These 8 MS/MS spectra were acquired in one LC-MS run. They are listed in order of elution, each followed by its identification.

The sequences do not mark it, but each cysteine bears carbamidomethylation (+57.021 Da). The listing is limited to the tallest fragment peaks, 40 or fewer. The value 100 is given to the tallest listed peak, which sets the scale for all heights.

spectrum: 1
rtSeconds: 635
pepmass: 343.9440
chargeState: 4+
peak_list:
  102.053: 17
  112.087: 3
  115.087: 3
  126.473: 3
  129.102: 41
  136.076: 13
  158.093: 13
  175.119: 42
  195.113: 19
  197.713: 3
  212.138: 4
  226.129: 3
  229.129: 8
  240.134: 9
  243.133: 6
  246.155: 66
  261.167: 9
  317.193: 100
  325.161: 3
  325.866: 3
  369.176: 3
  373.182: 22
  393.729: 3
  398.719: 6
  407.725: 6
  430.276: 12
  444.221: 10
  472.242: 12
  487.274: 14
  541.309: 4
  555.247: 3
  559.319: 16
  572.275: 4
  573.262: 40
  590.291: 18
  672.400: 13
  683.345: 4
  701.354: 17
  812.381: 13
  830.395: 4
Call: RSEAEKIEIAAR, 99%
Cleavages seen: 9 of 11 | Neutral mass: 1371.747 Da
Labelled peaks:
175.119  y1 +R
246.155  y2 +A
317.193  y3 +A
430.276  y4 +I
559.319  y5 +E
672.400  y6 +I
373.182  b3 +RSE
444.221  b4 +A
573.262  b5 +E
701.354  b6 +K
407.725  b7^2 +I
472.242  b8^2 +E
158.093  y1-NH3
229.129  y2-NH3
541.309  y5-H2O
226.129  b2-H2O
555.247  b5-H2O
683.345  b6-H2O
398.719  b7-H2O^2
243.133  internal IE
102.053  immonium E
112.087  immonium R-NH3

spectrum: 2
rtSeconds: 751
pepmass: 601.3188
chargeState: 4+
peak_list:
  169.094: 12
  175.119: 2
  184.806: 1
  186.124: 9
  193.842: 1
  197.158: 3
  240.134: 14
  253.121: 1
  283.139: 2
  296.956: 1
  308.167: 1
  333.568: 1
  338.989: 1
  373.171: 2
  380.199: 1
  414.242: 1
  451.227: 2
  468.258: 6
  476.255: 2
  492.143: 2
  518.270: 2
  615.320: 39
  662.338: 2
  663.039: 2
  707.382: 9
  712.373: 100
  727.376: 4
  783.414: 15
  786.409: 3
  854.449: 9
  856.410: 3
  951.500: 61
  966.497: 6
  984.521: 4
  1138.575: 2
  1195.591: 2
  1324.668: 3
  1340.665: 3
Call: KEDGTRVPTPGQGKPAAPPTQNR, 99%
Cleavages seen: 12 of 22 | Neutral mass: 2401.246 Da
Labelled peaks:
175.119  y1 +R
518.270  y4 +TQN
615.320  y5 +P
308.167  y5^2
712.373  y6 +P
783.414  y7 +A
854.449  y8 +A
951.500  y9 +P
476.255  y9^2
373.171  b3 +KED
786.409  b7
984.521  b9 +PT
1138.575  b11 +PG
380.199  b11^3
662.338  b13^2 +QG
240.134  b2-H2O
966.497  b9-H2O
186.124  internal GK
283.139  internal PGQ
468.258  internal PGQGK

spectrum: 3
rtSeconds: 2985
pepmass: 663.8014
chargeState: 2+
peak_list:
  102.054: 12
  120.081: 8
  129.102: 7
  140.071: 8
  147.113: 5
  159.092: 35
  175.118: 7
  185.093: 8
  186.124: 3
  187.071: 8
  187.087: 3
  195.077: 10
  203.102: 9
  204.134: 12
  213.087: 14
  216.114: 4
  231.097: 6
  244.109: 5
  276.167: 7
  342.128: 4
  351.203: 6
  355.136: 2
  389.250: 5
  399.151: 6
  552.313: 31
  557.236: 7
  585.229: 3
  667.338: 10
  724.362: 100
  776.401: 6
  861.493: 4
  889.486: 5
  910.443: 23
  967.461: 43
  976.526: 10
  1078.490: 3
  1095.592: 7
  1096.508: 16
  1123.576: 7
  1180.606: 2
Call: ETEGWGDYLTR, 99%
Cleavages seen: 9 of 10 | Neutral mass: 1325.588 Da
Labelled peaks:
175.118  y1 +R
276.167  y2 +T
389.250  y3 +L
552.313  y4 +Y
667.338  y5 +D
724.362  y6 +G
910.443  y7 +W
967.461  y8 +G
1096.508  y9 +E
231.097  b2 +ET
1078.490  y9-H2O
213.087  b2-H2O
342.128  b3-H2O
399.151  b4-H2O
585.229  b5-H2O
102.054  a1
203.102  a2
187.071  internal EG
216.114  internal GW-CO
244.109  internal GW
159.092  immonium W
Likely co-fragmented peptide: RTSLFGNLSFGK, 2+, precursor 663.86. Ions: y1 147.113, y2 204.134, y3 351.203, b7 776.401, b8 889.486, b9 976.526, b11 1180.606

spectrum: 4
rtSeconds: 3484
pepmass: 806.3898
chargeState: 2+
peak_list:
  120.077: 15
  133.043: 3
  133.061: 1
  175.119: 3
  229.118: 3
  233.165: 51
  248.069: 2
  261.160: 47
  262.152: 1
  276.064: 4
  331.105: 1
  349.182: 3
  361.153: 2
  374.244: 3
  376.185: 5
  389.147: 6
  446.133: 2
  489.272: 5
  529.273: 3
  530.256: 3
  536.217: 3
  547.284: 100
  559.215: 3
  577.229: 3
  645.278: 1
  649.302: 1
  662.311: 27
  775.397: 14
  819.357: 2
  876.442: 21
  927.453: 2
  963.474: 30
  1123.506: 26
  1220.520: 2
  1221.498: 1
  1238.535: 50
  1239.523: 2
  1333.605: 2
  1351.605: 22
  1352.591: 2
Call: LFIDCSTIDPTSSR, 99%
Cleavages seen: 11 of 13 | Neutral mass: 1610.765 Da
Labelled peaks:
175.119  y1 +R
262.152  y2 +S
349.182  y3 +S
547.284  y5 +PT
662.311  y6 +D
775.397  y7 +I
876.442  y8 +T
963.474  y9 +S
1123.506  y10 +C
1238.535  y11 +D
1351.605  y12 +I
261.160  b2 +LF
374.244  b3 +I
489.272  b4 +D
649.302  b5 +C
529.273  y5-H2O
530.256  y5-NH3
645.278  y6-NH3
1220.520  y11-H2O
1221.498  y11-NH3
1333.605  y12-H2O
233.165  a2
229.118  internal ID
248.069  internal CS
276.064  internal DC
376.185  internal FID
389.147  internal IDC
536.217  internal FIDC
133.043  immonium C(cam)

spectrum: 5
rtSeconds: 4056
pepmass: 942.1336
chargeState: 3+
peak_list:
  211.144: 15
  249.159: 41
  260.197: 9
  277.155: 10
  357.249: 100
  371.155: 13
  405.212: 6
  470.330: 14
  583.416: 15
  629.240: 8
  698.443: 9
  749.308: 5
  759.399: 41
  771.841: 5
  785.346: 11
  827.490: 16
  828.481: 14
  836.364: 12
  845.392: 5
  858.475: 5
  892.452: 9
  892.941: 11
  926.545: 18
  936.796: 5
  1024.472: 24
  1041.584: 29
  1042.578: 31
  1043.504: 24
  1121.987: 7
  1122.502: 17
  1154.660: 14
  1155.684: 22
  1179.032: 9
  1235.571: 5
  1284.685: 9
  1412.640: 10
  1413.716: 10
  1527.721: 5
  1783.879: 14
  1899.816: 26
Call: YIQENHKEPGTDEELDVEDLLPIK, 99%
Cleavages seen: 13 of 23 | Neutral mass: 2823.379 Da
Labelled peaks:
260.197  y2 +IK
357.249  y3 +P
470.330  y4 +L
583.416  y5 +L
698.443  y6 +D
827.490  y7 +E
926.545  y8 +V
1041.584  y9 +D
1154.660  y10 +L
277.155  b2 +YI
405.212  b3 +Q
785.346  b6 +ENH
1412.640  b12
1024.472  b8-H2O
1122.502  b9-NH3
249.159  a2
211.144  internal LP
371.155  internal PGTD
629.240  internal PGTDEE

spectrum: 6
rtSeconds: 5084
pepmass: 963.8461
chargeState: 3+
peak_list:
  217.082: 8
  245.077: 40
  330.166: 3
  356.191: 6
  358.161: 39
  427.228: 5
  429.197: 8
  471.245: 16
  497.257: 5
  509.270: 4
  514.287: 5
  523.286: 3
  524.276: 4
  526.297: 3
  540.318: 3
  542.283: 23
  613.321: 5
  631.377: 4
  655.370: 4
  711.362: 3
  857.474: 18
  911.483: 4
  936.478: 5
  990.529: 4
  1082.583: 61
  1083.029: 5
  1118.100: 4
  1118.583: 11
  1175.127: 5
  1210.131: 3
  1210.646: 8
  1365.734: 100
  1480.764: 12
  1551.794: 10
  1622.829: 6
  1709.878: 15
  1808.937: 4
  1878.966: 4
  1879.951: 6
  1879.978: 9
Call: DELLAIANAVAVSAADPSVPQPEKENIK, 99%
Cleavages seen: 16 of 27 | Neutral mass: 2888.516 Da
Labelled peaks:
631.377  y5
857.474  y7 +PE
1082.583  y9 +PQ
1365.734  y12 +PSV
1480.764  y13 +D
1551.794  y14 +A
1622.829  y15 +A
1709.878  y16 +S
1808.937  y17 +V
1879.978  y18 +A
1210.131  y24^2
245.077  b2 +DE
358.161  b3 +L
471.245  b4 +L
542.283  b5 +A
655.370  b6 +I
911.483  b9 +ANA
524.276  b5-H2O
217.082  a2
330.166  a3
514.287  a5
356.191  internal ANAV
509.270  internal PSVPQ
711.362  internal PEKENI

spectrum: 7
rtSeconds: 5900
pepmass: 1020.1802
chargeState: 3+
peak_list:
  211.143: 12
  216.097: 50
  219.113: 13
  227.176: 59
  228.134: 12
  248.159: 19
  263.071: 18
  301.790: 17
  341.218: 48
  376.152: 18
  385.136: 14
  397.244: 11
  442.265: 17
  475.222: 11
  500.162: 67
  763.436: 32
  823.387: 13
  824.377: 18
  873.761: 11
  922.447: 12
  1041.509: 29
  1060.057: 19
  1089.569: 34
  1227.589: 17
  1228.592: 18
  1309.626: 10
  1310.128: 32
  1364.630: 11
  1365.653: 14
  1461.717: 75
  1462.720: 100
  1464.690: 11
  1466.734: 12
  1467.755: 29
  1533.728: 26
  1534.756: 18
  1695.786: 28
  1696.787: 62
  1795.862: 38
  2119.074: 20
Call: IINTPDGDDPLLVYAPHWYDGITLMTK, 90%
Cleavages seen: 8 of 26 | Neutral mass: 3057.519 Da
Labelled peaks:
248.159  y2 +TK
763.436  y7
1041.509  y9 +YD
1227.589  y10 +W
1461.717  y12 +PH
227.176  b2 +II
341.218  b3 +N
442.265  b4 +T
1464.690  y26-NH3^2
385.136  internal PDGD
500.162  internal PDGDD
1228.592  y10+i
1462.720  y12+i

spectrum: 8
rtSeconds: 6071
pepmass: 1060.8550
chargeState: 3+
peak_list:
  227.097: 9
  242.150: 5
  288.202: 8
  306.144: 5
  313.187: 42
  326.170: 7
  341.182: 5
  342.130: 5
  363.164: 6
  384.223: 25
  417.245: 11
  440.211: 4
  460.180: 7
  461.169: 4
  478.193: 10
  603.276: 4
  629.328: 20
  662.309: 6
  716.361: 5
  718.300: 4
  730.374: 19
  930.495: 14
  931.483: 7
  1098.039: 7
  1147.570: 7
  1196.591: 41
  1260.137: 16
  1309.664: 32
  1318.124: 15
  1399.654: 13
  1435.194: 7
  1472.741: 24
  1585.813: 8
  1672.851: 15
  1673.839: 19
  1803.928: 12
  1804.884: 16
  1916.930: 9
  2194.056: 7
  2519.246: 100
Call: ALQAYDPEVNYLMSLYLHESITPDEIR, 99%
Cleavages seen: 15 of 26 | Neutral mass: 3179.543 Da
Labelled peaks:
288.202  y2 +IR
417.245  y3 +E
629.328  y5 +PD
730.374  y6 +T
930.495  y8 +SI
1196.591  y10 +HE
1309.664  y11 +L
1472.741  y12 +Y
1585.813  y13 +L
1672.851  y14 +S
1803.928  y15 +M
2194.056  y18 +NYL
2519.246  y21 +PEV
1260.137  y21^2
313.187  b3 +ALQ
384.223  b4 +A
662.309  b6 +YD
242.150  internal LQ
326.170  internal PEV
342.130  internal DPE
363.164  internal QAY
440.211  internal PEVN
478.193  internal QAYD
603.276  internal PEVNY
716.361  internal PEVNYL

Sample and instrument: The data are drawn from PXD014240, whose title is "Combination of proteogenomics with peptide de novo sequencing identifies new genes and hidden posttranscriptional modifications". The origin of the sample is Sordaria macrospora. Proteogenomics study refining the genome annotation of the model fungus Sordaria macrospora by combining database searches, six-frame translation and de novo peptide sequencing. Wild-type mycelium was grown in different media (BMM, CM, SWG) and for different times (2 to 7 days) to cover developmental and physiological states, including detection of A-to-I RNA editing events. The sample: strain: R19027 (wild type); genotype: wild type; genome: PRJNA391581; material: mycelium; time: 7 days; medium: BMM liquid medium; method: trypsin digestion, pH 8. Protein cleavage by trypsin.